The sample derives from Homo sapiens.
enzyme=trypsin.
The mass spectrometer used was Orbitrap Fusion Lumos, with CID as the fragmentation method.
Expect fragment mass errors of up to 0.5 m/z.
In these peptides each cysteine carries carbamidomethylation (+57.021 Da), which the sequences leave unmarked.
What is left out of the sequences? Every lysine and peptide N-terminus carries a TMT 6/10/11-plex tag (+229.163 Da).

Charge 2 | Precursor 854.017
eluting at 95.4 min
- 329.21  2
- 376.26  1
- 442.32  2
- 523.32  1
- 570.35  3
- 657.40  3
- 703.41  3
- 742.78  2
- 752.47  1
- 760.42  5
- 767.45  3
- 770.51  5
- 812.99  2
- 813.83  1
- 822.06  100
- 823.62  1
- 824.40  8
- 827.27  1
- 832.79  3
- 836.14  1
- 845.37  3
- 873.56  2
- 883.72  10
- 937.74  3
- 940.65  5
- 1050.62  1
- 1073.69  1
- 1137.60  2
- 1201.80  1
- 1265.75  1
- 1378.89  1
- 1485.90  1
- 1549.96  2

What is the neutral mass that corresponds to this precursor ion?
1706.019 Da; that is (m/z − 1.00728) times 2.

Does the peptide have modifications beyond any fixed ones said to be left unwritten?
Yes. What should be reported: oxidation on M9.

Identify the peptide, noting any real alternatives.
VLQSLLGPM(+15.99)FK
Assignment confidence: 0.99

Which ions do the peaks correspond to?
329.21 -> b1+ | 376.26 -> y1+ | 442.32 -> b2+ | 523.32 -> y2+ | 570.35 -> b3+ | 657.40 -> b4+ | 752.47 -> b5-H2O+ | 767.45 -> y4+ | 770.51 -> b5+ | 824.40 -> y5+ | 883.72 -> b6+ | 940.65 -> b7+ | 1137.60 -> y8+